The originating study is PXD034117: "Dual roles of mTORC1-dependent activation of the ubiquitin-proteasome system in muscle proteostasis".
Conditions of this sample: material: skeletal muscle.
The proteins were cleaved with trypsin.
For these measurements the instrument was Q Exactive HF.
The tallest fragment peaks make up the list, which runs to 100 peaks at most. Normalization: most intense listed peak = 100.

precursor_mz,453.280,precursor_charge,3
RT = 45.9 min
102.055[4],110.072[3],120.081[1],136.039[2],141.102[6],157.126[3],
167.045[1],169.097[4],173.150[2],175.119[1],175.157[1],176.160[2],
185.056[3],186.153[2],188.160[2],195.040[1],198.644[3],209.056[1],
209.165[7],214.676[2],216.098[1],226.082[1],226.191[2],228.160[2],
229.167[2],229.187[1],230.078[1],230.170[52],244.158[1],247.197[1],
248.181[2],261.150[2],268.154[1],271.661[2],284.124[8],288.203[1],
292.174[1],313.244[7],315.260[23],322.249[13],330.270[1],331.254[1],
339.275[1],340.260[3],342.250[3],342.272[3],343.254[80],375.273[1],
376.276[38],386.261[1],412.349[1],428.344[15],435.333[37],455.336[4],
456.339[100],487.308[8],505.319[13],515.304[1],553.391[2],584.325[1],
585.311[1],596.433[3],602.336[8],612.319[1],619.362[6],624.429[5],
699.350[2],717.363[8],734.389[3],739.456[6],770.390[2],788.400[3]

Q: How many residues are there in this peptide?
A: A total of 8 residues.

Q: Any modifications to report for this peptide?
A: Yes, as follows: a TMT 6/10/11-plex tag on the N-terminus and a TMT 6/10/11-plex tag on K8.

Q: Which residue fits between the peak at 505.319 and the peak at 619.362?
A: The spacing comes out at 114.043. That corresponds to asparagine (N), residue mass 114.043.

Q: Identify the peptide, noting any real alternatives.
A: (tmt)-LIPADNEK(tmt)
Reliability: 90%

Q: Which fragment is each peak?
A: 376.276 y1 +K(tmt), 505.319 y2 +E, 619.362 y3 +N, 734.389 y4 +D, 343.254 b1 +(tmt)-L, 456.339 b2 +I, 553.391 b3 +P, 624.429 b4 +A, 739.456 b5 +D, 487.308 y2-H2O, 244.158 y2-H2O++, 602.336 y3-NH3, 717.363 y4-NH3, 788.400 y5-NH3, 315.260 a1, 428.344 a2, 596.433 a4, 141.102 int. PA-CO, 169.097 int. PA, 230.078 int. DN, 284.124 int. PAD, 102.055 immonium E, 230.170 whole tag